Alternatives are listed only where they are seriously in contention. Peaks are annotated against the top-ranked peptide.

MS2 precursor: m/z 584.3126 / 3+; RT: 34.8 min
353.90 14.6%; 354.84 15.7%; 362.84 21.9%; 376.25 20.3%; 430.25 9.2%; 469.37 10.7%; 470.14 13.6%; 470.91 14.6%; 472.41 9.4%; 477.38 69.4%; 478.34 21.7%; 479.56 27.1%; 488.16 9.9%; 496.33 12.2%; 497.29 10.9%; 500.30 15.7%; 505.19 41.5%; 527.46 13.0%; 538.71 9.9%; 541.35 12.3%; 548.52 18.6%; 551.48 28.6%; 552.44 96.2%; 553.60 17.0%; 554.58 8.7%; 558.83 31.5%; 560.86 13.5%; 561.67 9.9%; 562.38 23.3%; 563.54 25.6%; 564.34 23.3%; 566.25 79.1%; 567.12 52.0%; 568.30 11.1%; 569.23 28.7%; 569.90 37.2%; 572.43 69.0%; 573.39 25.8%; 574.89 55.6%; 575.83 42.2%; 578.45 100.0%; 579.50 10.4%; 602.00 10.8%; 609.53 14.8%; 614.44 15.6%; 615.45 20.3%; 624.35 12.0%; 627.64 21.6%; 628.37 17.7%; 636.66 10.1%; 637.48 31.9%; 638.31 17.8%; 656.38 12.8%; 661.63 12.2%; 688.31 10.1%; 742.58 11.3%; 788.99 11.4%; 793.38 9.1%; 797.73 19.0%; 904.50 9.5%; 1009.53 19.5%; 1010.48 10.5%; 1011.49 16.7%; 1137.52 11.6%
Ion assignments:
m/z 376.25: y(1)+
m/z 477.38: y(2)+
m/z 614.44: y(3)+
m/z 742.58: y(4)+
m/z 548.52: y(7)++
m/z 472.41: b(2)+
m/z 656.38: b(4)+
m/z 793.38: b(5)+
m/z 1009.53: b(7)+
m/z 505.19: b(7)++
m/z 1137.52: b(8)+
m/z 541.35: a(3)+
m/z 569.23: b(3)+ or b(8)++
m/z 688.31: b(10)++ or y(10)-H2O++
m/z 578.45: prec-H2O+++
m/z 478.34: y(2)+ isotope
m/z 1010.48: b(7)+ isotope
Candidate: (+229.16)-QNPSHTDQHTK(+229.16) (confidence 0.99)
Theoretical neutral mass: 1749.9164 Da | Mass error: -0.2 ppm | Explained intensity: 28% | Backbone bonds with an ion: 7 of 10 | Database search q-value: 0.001 | Source protein: Ankyrin repeat domain-containing protein 11 (ANKRD11, Q6UB99) | Protein positions: 534-544 | Species: Homo sapiens | Measured neutral mass: 1749.916 Da

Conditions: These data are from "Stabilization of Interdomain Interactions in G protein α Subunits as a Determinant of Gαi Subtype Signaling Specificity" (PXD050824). Taxonomy: Homo sapiens. The proteins were cleaved with trypsin. MS2 spectra: CID, acquired on Orbitrap Fusion. Expect fragment mass errors of up to 0.5 m/z.